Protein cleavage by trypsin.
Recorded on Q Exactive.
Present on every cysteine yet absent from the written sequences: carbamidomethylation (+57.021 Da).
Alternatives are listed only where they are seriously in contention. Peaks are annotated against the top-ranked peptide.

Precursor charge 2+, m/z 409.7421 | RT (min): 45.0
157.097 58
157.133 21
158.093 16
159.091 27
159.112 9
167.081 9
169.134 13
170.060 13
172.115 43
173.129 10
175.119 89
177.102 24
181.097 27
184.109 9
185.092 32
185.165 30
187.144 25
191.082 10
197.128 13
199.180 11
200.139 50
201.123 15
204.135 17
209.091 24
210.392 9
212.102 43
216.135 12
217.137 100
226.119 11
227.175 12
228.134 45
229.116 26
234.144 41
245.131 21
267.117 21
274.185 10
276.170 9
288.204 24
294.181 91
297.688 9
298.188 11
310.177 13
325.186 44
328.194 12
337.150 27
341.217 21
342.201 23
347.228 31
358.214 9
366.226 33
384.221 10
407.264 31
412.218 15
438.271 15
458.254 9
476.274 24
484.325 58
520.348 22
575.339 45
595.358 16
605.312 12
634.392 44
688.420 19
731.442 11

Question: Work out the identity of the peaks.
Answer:
294.181 → y2
407.264 → y3
520.348 → y4
634.392 → y5
731.442 → y6
366.226 → y6 2+
185.092 → b2
412.218 → b4
276.170 → y2-H2O
167.081 → b2-H2O
157.097 → a2
384.221 → a4
325.186 → PNI internal
341.217 → NII internal
438.271 → PNII internal

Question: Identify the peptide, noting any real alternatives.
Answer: SPNIIFK (almost certain)